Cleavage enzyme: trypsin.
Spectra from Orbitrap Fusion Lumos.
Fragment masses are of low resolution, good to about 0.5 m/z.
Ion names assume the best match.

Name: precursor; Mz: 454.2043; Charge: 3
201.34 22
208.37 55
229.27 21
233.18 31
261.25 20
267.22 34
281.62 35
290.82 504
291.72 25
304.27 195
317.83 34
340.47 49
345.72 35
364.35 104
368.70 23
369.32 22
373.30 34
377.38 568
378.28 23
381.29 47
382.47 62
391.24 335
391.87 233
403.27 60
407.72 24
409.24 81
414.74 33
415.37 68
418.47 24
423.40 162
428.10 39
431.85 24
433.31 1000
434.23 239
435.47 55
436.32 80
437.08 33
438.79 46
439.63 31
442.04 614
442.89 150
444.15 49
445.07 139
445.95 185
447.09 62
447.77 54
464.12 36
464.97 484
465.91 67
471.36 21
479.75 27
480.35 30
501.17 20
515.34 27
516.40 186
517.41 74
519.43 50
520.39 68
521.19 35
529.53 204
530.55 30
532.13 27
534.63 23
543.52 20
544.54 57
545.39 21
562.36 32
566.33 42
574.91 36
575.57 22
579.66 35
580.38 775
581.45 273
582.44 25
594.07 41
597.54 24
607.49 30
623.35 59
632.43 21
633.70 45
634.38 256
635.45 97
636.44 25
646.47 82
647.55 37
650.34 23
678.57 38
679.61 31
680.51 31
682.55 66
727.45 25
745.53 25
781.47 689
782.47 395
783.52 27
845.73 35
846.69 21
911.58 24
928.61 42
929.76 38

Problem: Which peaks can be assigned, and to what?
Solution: y2 (304.27) | y3 (433.31) | y4 (580.38) | y4^2+ (290.82) | y5 (727.45) | y5^2+ (364.35) | b5 (634.38) | b6 (781.47) | b6^2+ (391.24) | b7^2+ (464.97) | b8^2+ (529.53) | y3 isotope (434.23) | y4 isotope (581.45) | b5 isotope (635.45) | b6 isotope (782.47)

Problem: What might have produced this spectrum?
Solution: AHFYDFFEER
Chance of being right: 99%

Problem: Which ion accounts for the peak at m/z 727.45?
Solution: You are looking at y5 at m/z 727.45, which corresponds to the last 5 residues (FFEER), charge 1+.

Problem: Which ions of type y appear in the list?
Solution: y2, y3, y4 and y5.